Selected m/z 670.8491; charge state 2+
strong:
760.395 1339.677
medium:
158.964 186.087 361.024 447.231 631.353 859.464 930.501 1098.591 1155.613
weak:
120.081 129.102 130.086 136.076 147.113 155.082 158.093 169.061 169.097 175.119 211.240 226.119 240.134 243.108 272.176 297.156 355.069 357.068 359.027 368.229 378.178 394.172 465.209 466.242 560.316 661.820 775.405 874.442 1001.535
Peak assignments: y1 (175.119), y4 (447.231), y5 (560.316), y6 (631.353), y7 (760.395), y8 (859.464), y9 (930.501), y10 (1001.535), y11 (1098.591), y12 (1155.613), b2 (186.087), b3 (243.108), b2-NH3 (169.061), b5-NH3 (394.172), b6-NH3 (465.209), a2 (158.093), GP internal (155.082), PA internal (169.097), AGP internal (226.119), PAA internal (240.134), AGPA internal (297.156)
ID: NAGPAAVEALSANR 0.99
Mods: none
Backbone bonds with an ion: 10 of 13
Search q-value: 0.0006
From protein: ABC uptake transporter, substrate-binding protein (NVIE_028050, A0A060HUG7)
Taxon: Nitrososphaera viennensis
Neutral mass: 1339.684 Da
Peptide ends: one end was not made by the enzyme

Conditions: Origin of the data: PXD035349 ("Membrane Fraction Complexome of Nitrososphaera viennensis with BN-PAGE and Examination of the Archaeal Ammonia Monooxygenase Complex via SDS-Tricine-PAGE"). The material is from Nitrososphaera viennensis EN76. The sample: strain: EN76; material: membrane fraction; medium: freshwater medium with ammonium chloride and pyruvate; setting: continuous bioreactor culture; extract: n-dodecyl-beta-D-maltoside solubilised membrane proteins, gel bands. Proteolysis was carried out with trypsin. The experiment used Q Exactive HF as its mass spectrometer. Charge deconvolution was applied to those fragments whose charge was readable.